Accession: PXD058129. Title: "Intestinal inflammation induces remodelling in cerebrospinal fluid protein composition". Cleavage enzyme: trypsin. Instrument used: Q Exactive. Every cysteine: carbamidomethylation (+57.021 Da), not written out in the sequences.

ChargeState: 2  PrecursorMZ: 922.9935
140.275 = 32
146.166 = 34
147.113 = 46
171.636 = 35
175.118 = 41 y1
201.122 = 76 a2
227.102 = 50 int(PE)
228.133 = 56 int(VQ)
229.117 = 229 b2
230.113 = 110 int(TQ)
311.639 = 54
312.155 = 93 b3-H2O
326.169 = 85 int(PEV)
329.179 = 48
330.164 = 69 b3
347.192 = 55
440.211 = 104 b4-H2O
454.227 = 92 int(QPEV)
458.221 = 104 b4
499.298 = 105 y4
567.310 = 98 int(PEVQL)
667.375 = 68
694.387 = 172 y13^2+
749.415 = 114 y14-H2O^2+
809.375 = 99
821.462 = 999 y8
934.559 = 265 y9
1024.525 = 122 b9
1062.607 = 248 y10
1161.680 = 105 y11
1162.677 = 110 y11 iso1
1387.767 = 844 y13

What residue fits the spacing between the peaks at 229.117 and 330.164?
Taking the difference yields 101.047, in agreement with threonine (T), residue mass 101.048.

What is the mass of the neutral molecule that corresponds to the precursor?
Neutral mass = 2 × (m/z − 1.00728) = 1843.972 Da.

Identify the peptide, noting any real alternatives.
VETQPEVQLPGPAPNIR - 99%

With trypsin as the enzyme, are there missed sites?
None present.

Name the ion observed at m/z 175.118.
The peak at m/z 175.118 is the ion y1, which here means the last residue (R), charge 1+.

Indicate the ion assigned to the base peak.
At m/z 821.462 the ion is y8, which denotes the last 8 residues (PGPAPNIR), charge 1+.